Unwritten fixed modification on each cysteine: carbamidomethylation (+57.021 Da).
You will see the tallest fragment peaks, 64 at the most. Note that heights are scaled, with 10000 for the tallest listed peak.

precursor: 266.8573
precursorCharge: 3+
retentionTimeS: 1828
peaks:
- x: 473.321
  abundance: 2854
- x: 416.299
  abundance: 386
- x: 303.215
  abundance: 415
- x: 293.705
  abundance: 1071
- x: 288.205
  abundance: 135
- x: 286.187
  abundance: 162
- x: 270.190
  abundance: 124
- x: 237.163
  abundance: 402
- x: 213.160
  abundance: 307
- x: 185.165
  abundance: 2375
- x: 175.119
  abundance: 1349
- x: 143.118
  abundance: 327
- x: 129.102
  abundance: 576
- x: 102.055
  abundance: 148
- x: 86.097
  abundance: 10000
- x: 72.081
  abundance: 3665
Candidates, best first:
* LVLGLKR	0.99
Calculated mass: 797.5487 Da
Explained intensity: 95%
Backbone bonds with an ion: 5 of 6
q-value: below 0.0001
Interpreted peaks: 175.119 -> y1 | 303.215 -> y2 | 416.299 -> y3 | 473.321 -> y4 | 237.163 -> y4 2+ | 293.705 -> y5 2+ | 213.160 -> b2 | 286.187 -> y2-NH3 | 185.165 -> a2 | 72.081 -> imm(V) | 86.097 -> imm(L/I)

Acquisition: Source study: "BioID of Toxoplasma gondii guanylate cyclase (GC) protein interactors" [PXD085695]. The sample was taken from Toxoplasma gondii RH. The study looks for proteins that interact with the Toxoplasma gondii guanylate cyclase (GC) complex using BioID proximity labeling. Tachyzoites expressing endogenously tagged GC-BirA-3HA and parental untagged tachyzoites were labeled with biotin, and biotinylated proteins were captured on streptavidin beads and identified by LC-MS/MS, with two biological replicates per line. Recorded for this sample: strain: RH; material: tachyzoites (purified from human foreskin fibroblasts); treatment: biotin 160 µM; time: 18 h; medium: D10 medium on human foreskin fibroblasts; extract: streptavidin pull-down of biotinylated proteins, on-bead trypsin digest. Protease for the digest: trypsin. Measurements were performed with Q Exactive as the instrument.